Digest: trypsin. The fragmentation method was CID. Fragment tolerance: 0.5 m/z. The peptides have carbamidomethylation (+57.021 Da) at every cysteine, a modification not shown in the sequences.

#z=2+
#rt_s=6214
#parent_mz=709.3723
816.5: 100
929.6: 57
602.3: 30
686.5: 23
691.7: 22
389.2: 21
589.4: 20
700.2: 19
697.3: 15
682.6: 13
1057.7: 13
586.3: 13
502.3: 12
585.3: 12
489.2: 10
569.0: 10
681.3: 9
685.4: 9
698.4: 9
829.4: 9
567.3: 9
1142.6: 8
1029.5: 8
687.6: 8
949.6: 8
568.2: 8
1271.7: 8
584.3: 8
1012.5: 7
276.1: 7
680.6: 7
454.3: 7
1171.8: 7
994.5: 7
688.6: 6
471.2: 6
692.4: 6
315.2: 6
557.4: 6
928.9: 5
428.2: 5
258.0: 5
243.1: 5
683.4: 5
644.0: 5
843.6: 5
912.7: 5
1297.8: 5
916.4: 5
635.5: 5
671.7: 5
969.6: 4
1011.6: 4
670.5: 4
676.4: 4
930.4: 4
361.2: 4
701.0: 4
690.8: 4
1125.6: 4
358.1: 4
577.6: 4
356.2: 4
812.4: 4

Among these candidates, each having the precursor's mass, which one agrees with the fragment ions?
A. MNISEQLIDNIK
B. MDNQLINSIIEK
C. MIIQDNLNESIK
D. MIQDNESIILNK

Result: B, MDNQLINSIIEK. Counting the matched b and y ions gives 8 for A, 18 for B, 3 for C and 6 for D.

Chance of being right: 0.99
Explained peaks: 276.1 y2, 361.2 b3, 389.2 y3, 471.2 b4-18, 489.2 b4, 502.3 y4, 584.3 b5-18, 585.3 b5-17, 586.3 y10^2, 589.4 y5, 602.3 b5, 644.0 y11^2, 685.4 y6-18, 697.3 b6-18, 700.2 precursor-18^2, 812.4 b7-17, 816.5 y7, 829.4 b7, 916.4 b8, 929.6 y8, 1011.6 b9-18, 1012.5 b9-17, 1029.5 b9, 1057.7 y9, 1125.6 b10-17, 1142.6 b10, 1271.7 b11